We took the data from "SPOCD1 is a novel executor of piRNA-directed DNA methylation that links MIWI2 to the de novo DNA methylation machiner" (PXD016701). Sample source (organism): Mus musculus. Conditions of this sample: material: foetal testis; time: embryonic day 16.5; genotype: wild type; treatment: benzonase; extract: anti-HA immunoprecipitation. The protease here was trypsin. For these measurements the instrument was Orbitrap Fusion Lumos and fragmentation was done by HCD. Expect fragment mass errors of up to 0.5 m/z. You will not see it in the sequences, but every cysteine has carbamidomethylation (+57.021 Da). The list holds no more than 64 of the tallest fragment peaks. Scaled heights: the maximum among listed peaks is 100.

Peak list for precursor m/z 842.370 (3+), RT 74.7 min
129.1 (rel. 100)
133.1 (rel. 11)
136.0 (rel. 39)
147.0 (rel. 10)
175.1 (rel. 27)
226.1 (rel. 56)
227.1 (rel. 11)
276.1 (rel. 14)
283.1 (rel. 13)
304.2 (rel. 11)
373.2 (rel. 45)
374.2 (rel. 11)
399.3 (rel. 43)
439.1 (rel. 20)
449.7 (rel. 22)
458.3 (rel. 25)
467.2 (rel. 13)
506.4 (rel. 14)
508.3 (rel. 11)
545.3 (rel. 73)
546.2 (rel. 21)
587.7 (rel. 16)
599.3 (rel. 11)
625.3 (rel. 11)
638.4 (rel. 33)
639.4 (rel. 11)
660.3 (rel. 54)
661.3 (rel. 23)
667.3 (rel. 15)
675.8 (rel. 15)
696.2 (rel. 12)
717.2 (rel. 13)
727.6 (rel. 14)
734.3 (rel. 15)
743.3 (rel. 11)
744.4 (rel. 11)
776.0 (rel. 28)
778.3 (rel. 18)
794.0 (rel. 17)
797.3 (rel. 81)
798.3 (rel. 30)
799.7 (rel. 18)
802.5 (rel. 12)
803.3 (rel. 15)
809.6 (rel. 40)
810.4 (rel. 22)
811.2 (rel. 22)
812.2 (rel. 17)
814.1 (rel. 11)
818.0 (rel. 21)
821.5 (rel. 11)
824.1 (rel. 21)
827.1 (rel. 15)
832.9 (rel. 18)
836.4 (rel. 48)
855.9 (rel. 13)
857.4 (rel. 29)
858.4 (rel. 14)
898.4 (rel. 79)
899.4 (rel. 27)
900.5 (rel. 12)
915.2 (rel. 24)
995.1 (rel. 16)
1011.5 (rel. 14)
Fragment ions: 136.0: Imm-Y, 175.1: y1, 226.1: b2, 373.2: b3, 374.2: b3 isotope, 399.3: y7(2+), 449.7: y8(2+), 458.3: y4, 506.4: y9(2+), 508.3: a4, 545.3: y5, 546.2: y5 isotope, 587.7: y10(2+), 625.3: b9(2+), 638.4: y11(2+), 660.3: y6, 661.3: y6 isotope, 675.8: b10(2+), 696.2: b5, 776.0: y13(2+), 797.3: y7, 798.3: y7 isotope, 809.6: y19(3+), 814.1: b12(2+), 836.4: parent-H2O(3+), 857.4: y14(2+), 898.4: y8, 899.4: y8 isotope, 915.2: y15(2+), 995.1: y16(2+), 1011.5: y9
Likeliest peptide: PKFYCDYCDTYLTHDSPSVR selected as M+1
Confidence: fairly confident
Chemical formula: C111H158N28O36S2
Cleavages seen: 16 of 19
Observed mass: 2524.088 Da (M+1 peak)
Order not shown by the fragments: C8-D9, P17-V19